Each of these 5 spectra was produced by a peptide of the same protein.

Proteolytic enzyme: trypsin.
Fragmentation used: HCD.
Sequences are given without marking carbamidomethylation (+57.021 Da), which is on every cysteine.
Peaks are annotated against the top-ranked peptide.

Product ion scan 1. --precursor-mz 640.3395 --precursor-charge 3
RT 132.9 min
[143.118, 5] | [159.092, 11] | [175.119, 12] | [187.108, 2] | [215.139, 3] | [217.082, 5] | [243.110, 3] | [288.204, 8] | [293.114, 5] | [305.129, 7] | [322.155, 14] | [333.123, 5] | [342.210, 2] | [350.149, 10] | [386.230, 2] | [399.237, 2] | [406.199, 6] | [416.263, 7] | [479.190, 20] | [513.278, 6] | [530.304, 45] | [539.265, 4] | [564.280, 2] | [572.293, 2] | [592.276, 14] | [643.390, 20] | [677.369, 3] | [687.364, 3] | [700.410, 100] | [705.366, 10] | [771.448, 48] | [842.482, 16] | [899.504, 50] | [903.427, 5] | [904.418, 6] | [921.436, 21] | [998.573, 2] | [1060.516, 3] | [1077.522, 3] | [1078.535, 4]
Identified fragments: 175.119 (y1), 288.204 (y2), 416.263 (y3), 530.304 (y4), 643.390 (y5), 700.410 (y6), 771.448 (y7), 386.230 (y7++), 842.482 (y8), 899.504 (y9), 998.573 (y10), 350.149 (b2), 479.190 (b3), 592.276 (b4), 705.366 (b5), 921.436 (b7), 1077.522 (b9), 399.237 (y3-NH3), 513.278 (y4-NH3), 903.427 (b7-H2O), 322.155 (a2), 564.280 (a4), 677.369 (a5), 215.139 (LT internal), 217.082 (TD internal), 243.110 (NQ internal), 293.114 (YE internal), 406.199 (YEL internal), 159.092 (W immonium)
Plausible peptides:
1. WYELLTDVGAAGLNQLR 0.99

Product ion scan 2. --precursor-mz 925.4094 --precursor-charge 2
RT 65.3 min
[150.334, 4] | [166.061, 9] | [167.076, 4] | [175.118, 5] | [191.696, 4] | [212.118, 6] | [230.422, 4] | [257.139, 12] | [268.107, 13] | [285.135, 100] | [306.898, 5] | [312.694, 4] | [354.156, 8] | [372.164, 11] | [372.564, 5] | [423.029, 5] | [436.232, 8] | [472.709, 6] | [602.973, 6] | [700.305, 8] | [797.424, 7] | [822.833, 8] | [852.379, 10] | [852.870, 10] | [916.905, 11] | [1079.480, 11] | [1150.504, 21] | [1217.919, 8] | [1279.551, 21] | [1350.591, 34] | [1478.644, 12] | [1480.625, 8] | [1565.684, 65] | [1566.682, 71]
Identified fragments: 175.118 (y1), 436.232 (y3), 1079.480 (y9), 1150.504 (y10), 1279.551 (y11), 1350.591 (y12), 1478.644 (y13), 1565.684 (y14), 285.135 (b2), 372.164 (b3), 700.305 (b6), 354.156 (b3-H2O), 257.139 (a2), 916.905 (precursor-NH3++), 1566.682 (y14 M+1)
Plausible peptides:
1. FHSQAEAQAAEDEFNR 0.99

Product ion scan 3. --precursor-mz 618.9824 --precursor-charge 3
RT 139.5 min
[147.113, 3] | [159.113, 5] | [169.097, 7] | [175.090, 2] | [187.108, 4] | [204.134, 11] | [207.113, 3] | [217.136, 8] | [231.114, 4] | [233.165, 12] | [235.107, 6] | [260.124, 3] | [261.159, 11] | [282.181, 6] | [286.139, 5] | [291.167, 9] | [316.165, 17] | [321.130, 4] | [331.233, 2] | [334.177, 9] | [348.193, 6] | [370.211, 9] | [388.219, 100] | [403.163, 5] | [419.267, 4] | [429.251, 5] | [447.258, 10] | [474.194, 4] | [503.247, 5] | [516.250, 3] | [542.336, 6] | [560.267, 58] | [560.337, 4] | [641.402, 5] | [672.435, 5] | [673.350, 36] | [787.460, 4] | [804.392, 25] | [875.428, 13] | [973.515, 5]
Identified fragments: 147.113 (y1), 204.134 (y2), 291.167 (y3), 388.219 (y4), 503.247 (y5), 560.267 (y6), 673.350 (y7), 804.392 (y8), 875.428 (y9), 187.108 (b2), 334.177 (b3), 447.258 (b4), 560.337 (b5), 370.211 (y4-H2O), 169.097 (b2-H2O), 316.165 (b3-H2O), 429.251 (b4-H2O), 542.336 (b5-H2O), 159.113 (a2), 419.267 (a4), 207.113 (SF-CO internal), 233.165 (FL-CO internal), 235.107 (SF internal), 261.159 (FL internal), 286.139 (IGD internal), 348.193 (SFL internal)
Plausible peptides:
1. VSFLIGDFTAMIGDPSGK 0.99

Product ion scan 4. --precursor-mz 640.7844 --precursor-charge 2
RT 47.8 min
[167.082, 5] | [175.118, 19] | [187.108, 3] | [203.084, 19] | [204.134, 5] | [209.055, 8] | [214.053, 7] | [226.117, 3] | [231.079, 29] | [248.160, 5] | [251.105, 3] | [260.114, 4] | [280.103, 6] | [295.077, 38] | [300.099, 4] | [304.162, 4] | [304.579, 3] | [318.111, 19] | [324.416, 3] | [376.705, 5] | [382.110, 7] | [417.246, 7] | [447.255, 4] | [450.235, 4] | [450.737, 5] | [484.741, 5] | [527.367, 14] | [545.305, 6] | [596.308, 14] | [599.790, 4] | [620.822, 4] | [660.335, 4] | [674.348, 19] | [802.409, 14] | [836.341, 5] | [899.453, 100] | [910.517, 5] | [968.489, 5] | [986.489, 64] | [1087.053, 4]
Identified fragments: 175.118 (y1), 304.162 (y2), 417.246 (y3), 545.305 (y4), 674.348 (y5), 802.409 (y6), 899.453 (y7), 450.235 (y7++), 986.489 (y8), 295.077 (b2), 382.110 (b3), 968.489 (y8-H2O), 484.741 (y8-H2O++), 231.079 (b2-CH4SO), 318.111 (b3-CH4SO), 226.117 (PQ internal), 596.308 (PQEQL internal)
Plausible peptides:
1. M[+15.9949]M[+15.9949]SPQEQLER 0.99

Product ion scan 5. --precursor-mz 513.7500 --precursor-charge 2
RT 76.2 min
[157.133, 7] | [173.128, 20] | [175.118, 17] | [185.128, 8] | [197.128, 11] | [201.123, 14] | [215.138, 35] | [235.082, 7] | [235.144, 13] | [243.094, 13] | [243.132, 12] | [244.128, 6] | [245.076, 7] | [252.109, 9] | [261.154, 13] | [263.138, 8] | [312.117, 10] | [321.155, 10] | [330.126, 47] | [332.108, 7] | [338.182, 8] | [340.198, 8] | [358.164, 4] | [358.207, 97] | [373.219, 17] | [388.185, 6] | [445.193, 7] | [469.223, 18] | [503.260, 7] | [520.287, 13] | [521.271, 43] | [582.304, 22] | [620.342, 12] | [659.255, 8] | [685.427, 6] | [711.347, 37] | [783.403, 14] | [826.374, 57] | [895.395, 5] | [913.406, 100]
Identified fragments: 175.118 (y1), 338.182 (y2), 469.223 (y3), 582.304 (y4), 711.347 (y5), 826.374 (y6), 913.406 (y7), 201.123 (b2), 445.193 (b4), 321.155 (y2-NH3), 895.395 (y7-H2O), 173.128 (a2), 245.076 (DE internal), 332.108 (SDE internal)
Plausible peptides:
1. ISDELMYR 0.99
Probable co-eluting peptide: ELYVYPGGK, 2+, precursor 513.27. Ions: 243.132 (b2), 261.154 (y3), 358.207 (y4), 521.271 (y5), 620.342 (y6), 783.403 (y7)

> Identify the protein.
Tyrosine--tRNA ligase (tyrS, Q6MNQ2, Bdellovibrio bacteriovorus).

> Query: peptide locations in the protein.
MMSPQEQLER (1-10), VSFLIGDFTAMIGDPSGK (72-89), ISDELMYR (255-262), WYELLTDVGAAGLNQLR (263-279), FHSQAEAQAAEDEFNR (304-319).

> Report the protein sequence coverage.
69 of 405 residues; coverage 17%.